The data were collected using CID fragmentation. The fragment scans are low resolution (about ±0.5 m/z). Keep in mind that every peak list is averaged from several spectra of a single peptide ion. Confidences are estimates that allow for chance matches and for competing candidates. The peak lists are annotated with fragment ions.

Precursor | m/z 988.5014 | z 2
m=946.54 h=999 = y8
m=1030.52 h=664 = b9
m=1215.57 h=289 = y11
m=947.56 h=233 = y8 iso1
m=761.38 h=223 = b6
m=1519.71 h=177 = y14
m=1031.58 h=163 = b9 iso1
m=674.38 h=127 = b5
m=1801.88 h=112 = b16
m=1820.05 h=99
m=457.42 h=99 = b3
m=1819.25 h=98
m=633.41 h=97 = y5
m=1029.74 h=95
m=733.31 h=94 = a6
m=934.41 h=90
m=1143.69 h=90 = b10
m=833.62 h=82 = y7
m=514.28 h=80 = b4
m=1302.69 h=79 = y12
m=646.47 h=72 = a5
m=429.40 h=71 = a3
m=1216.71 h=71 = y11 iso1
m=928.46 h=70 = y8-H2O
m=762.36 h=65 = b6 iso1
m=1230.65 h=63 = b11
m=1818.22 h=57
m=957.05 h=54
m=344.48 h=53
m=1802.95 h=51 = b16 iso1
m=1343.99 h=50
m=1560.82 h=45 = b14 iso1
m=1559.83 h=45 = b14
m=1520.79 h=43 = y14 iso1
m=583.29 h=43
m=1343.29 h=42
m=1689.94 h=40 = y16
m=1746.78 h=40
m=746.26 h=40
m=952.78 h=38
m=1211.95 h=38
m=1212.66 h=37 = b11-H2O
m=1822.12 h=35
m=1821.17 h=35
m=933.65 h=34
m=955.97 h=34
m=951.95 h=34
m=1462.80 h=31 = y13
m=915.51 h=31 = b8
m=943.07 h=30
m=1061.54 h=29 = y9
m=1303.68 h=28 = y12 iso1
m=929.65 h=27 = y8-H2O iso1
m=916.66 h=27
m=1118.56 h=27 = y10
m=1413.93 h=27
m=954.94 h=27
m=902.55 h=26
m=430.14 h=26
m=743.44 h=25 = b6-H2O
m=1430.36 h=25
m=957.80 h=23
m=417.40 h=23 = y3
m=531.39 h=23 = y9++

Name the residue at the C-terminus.
Arginine, R.

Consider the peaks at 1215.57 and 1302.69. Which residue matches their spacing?
The peaks are 87.12 apart, matching serine (S) with residue mass 87.03.

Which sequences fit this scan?
  [TMT6plex]-GGIGC[Carbamidomethyl]SPGDLSISELER (99%)

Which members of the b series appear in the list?
b3, b4, b5, b6, b8, b9, b10, b11, b14 and b16.

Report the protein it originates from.
Glutamate dehydrogenase (GDH1, Q43260), residues 103 to 119.

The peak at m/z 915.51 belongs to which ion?
At m/z 915.51: b8, corresponding to the first 8 residues (GGIGCSPG), charge 1+.

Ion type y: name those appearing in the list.
y3, y5, y7, y8, y9, y10, y11, y12, y13, y14 and y16.